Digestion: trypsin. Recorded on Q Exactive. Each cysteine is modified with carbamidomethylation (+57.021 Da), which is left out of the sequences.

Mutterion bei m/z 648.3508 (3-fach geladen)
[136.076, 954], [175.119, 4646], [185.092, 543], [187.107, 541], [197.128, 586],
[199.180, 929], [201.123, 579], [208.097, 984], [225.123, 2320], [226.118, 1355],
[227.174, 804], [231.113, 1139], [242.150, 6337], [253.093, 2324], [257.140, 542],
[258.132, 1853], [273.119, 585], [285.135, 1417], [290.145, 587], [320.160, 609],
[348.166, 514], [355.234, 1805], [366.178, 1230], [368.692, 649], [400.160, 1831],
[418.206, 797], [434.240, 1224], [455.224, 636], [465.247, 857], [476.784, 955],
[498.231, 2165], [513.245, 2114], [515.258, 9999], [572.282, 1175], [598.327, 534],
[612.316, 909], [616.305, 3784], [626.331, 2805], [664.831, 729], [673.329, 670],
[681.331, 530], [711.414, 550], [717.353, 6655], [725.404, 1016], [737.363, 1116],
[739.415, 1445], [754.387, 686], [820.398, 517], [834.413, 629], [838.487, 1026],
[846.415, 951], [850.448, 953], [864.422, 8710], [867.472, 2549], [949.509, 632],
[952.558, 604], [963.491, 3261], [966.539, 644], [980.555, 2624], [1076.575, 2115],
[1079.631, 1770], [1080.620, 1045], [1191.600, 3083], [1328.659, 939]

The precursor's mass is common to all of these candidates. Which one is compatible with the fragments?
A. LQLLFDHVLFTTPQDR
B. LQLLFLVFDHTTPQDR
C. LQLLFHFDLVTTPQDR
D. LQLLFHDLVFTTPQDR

Candidate D. Series b and y, matched ions: 17 for A, 11 for B, 12 for C and 19 for D.

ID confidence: 0.99
Fragment assignments: 515.258 y4; 864.422 y7; 717.353 y6; 242.150 b2; 175.119 y1; 616.305 y5; 963.491 y8; 1191.600 y10; 980.555 b8; 867.472 b7; 253.093 int(HD); 225.123 b2-NH3; 498.231 y4-NH3; 1076.575 y9; 513.245 int(LFHD); 258.132 y4^2; 400.160 int(FHD); 355.234 b3; 1079.631 b9; 285.135 int(FH); 226.118 int(PQ); 366.178 int(HDL); 434.240 b7^2; 850.448 b7-NH3; 846.415 y7-H2O; 1328.659 y11; 199.180 int(LL-CO); 465.247 int(HDLV); 227.174 int(LL); 418.206 y3; 664.831 y11^2; 952.558 a8; 290.145 y2; 273.119 y2-NH3; 257.140 int(FH-CO)